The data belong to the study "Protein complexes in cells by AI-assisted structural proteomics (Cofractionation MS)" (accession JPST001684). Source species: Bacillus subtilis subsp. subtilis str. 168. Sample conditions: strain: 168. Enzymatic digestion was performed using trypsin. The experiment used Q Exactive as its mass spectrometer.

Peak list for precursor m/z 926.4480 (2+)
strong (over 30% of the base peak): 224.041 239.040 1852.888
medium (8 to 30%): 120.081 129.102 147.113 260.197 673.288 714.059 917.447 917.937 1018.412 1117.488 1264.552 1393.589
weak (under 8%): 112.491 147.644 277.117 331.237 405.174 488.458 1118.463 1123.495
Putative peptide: ERTGNDAME[Methyl]VFEQALK
Reliability: 0.80
Assigned peaks: y1 147.113, y2 260.197, y3 331.237, b6 673.288, b9 1018.412, b10 1117.488, b11 1264.552, b12 1393.589, y1-H2O 129.102, prec-H2O(2+) 917.447, prec-NH3(2+) 917.937, internal-FEQ 405.174, F immonium 120.081